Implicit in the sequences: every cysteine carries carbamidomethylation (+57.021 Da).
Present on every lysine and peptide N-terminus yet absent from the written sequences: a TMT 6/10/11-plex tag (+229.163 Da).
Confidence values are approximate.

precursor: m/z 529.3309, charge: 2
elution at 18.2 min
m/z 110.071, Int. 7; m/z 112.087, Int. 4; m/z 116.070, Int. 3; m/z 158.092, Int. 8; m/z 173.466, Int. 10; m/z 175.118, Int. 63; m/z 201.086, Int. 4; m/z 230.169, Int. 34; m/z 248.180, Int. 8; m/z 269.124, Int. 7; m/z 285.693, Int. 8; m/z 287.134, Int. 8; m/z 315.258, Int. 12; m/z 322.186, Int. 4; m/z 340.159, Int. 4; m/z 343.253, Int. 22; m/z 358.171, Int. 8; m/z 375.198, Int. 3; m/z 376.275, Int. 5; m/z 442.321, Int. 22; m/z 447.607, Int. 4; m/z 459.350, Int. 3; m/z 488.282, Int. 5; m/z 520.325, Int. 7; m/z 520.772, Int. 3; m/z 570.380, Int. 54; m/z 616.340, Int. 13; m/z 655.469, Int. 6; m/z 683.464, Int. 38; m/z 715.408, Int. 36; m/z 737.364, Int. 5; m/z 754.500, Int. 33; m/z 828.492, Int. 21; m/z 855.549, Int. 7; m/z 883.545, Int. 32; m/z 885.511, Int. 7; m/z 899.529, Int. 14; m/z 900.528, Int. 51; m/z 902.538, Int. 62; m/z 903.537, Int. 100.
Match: LVQIAER
Match probability: 0.99
Modified residues: only the fixed ones
Bonds covered: 6 of 6
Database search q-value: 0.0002
Interpreted peaks: 175.12 y1, 375.20 y3, 488.28 y4, 616.34 y5, 715.41 y6, 343.25 b1, 442.32 b2, 570.38 b3, 683.46 b4, 754.50 b5, 883.55 b6, 158.09 y1-17, 287.13 y2-17, 358.17 y3-17, 315.26 a1, 655.47 a4, 855.55 a6, 520.33 parent-18^2+, 201.09 AE internal, 112.09 imm(R-17), 230.17 tag ion

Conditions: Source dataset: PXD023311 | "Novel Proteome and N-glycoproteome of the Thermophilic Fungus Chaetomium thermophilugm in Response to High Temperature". The biological source of the sample is Thermochaetoides thermophila. Experimental condition: strain: CGMCC 3.17990; material: mycelium; medium: CCM medium; time: 3 days growth; temperature: 30, 50 and 55 °C mixed in one TMT set; fraction: 10. The enzyme used for digestion was trypsin. Instrument: Q Exactive Plus (fragmentation by HCD).